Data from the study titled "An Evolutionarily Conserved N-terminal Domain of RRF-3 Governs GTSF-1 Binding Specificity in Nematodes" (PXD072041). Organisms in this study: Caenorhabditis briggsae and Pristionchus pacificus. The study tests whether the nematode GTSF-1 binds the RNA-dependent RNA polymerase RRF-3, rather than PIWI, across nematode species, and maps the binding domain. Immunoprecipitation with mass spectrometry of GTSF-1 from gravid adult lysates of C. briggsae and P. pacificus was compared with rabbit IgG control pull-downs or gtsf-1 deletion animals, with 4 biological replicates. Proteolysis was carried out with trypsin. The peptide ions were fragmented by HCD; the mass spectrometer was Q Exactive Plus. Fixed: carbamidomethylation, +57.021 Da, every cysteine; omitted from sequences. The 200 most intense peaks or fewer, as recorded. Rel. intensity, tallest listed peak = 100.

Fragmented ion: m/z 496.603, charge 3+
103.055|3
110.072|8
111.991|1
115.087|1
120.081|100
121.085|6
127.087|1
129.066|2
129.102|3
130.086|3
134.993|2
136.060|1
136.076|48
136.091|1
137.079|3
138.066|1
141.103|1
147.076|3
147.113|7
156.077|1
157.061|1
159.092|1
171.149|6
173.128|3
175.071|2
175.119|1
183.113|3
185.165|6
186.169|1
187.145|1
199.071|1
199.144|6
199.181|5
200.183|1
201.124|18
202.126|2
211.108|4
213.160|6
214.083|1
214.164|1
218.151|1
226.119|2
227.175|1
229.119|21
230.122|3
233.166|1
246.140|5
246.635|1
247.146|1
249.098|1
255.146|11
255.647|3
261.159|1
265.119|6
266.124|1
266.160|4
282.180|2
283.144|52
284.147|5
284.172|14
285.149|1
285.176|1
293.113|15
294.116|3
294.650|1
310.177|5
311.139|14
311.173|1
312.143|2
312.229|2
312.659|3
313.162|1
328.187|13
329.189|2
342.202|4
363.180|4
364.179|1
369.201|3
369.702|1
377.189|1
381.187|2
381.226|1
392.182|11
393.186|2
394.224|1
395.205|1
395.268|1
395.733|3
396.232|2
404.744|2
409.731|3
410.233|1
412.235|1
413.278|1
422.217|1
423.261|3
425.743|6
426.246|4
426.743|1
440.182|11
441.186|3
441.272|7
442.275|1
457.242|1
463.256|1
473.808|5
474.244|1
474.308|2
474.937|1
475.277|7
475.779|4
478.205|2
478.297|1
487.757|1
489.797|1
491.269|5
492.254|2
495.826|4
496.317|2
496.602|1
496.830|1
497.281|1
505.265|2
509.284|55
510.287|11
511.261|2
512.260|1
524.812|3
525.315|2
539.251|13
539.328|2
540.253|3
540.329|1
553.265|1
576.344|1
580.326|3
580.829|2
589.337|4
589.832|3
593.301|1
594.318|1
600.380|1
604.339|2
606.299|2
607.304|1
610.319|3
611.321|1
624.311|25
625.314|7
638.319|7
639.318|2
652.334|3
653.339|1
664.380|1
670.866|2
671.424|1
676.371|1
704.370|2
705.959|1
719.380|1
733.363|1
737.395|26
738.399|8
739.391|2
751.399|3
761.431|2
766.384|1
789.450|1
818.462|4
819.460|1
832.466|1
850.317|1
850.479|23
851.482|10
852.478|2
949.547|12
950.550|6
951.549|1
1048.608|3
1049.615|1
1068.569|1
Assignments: 147.113 y1; 284.172 y2; 412.235 y3; 509.284 y4; 255.146 y4 2+; 624.311 y5; 312.659 y5 2+; 737.395 y6; 369.201 y6 2+; 850.479 y7; 425.743 y7 2+; 949.547 y8; 475.277 y8 2+; 1048.608 y9; 524.812 y9 2+; 589.337 y10 2+; 670.866 y11 2+; 311.139 b2; 440.182 b3; 539.251 b4; 638.319 b5; 751.399 b6; 129.102 y1-H2O; 130.086 y1-NH3; 266.160 y2-H2O; 395.205 y3-NH3; 492.254 y4-NH3; 246.635 y4-NH3 2+; 606.299 y5-H2O; 719.380 y6-H2O; 832.466 y7-H2O; 580.326 y10-H2O 2+; 283.144 a2; 496.602 parent 3+; 171.149 internal-VV-CO; 185.165 internal-VL-CO; 199.144 internal-VV; 199.181 internal-LI-CO; 201.124 internal-EV-CO; 211.108 internal-EV-H2O; 213.160 internal-VL; 226.119 internal-PQ; 227.175 internal-LI; 229.119 internal-EV; 265.119 internal-YE-CO; 266.124 internal-QH; 293.113 internal-YE; 310.177 internal-EVV-H2O; 312.229 internal-VVL; 328.187 internal-EVV; 342.202 internal-LID; 363.180 internal-PQH; 392.182 internal-YEV; 441.272 internal-EVVL; 478.205 internal-DPQH; 110.072 H immonium; 120.081 F immonium; 136.076 Y immonium; 121.085 F immonium isotope; 137.079 Y immonium isotope; 186.169 internal-VL-CO isotope; 200.183 internal-LI-CO isotope; 202.126 internal-EV-CO isotope; 214.164 internal-VL isotope; 230.122 internal-EV isotope; 255.647 y4 2+ isotope; 284.147 a2 isotope; 285.149 a2 2nd isotope; 285.176 y2 isotope; 294.116 internal-YE isotope; 312.143 b2 isotope; 313.162 y5 2+ isotope; 329.189 internal-EVV isotope; 364.179 internal-PQH isotope; 369.702 y6 2+ isotope; 393.186 internal-YEV isotope; 426.246 y7 2+ isotope; 441.186 b3 isotope; 442.275 internal-EVVL isotope; 475.779 y8 2+ isotope; 510.287 y4 isotope; 525.315 y9 2+ isotope; 540.253 b4 isotope; 580.829 y10-H2O 2+ isotope; 607.304 y5-H2O isotope; 625.314 y5 isotope; 639.318 b5 isotope; 738.399 y6 isotope; 851.482 y7 isotope; 852.478 y7 2nd isotope; 950.550 y8 isotope; 951.549 y8 2nd isotope; 1049.615 y9 isotope
Interpretation: FYEVVLIDPQHK
P(correct): 0.99
Formula: C71H106N16O19 | Cleavages seen: 11 of 11 | Measured neutral mass: 1486.787 Da